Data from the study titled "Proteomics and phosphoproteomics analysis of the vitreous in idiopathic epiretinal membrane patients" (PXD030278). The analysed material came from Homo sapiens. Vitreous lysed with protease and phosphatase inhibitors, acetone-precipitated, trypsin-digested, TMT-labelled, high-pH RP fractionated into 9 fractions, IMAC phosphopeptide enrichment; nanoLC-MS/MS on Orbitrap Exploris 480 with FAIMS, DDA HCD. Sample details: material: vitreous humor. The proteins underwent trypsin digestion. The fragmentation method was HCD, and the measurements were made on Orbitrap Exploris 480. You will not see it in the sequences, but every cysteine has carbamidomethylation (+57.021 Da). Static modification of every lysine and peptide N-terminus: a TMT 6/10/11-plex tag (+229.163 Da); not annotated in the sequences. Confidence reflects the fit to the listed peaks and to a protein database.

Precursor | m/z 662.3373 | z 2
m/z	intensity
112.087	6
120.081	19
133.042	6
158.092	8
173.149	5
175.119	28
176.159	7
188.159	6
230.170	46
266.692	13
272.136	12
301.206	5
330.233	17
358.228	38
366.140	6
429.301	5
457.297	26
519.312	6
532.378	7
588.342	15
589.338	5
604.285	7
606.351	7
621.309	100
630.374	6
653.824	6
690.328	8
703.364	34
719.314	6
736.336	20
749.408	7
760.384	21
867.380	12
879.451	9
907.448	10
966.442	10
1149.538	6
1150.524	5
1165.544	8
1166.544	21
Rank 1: QVMN(deam)GFQNR - 0.99
Calculated mass: 1322.6604 Da; Matched intensity: 76%; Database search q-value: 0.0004; Protein: Procathepsin L (CTSL, P07711); Neutral mass: 1322.660 Da
Ions assigned: 112.087 [imm. R-NH3]; 120.081 [imm. F]; 158.092 [y1-NH3]; 175.119 [y1]; 230.170 [tag ion]; 272.136 [y2-NH3]; 330.233 [a1]; 358.228 [b1]; 429.301 [a2]; 457.297 [b2]; 588.342 [b3]; 604.285 [y5-NH3]; 621.309 [y5]; 653.824 [parent-NH3++]; 703.364 [b4]; 719.314 [y6-NH3]; 736.336 [y6]; 760.384 [b5]; 867.380 [y7]; 907.448 [b6]; 966.442 [y8]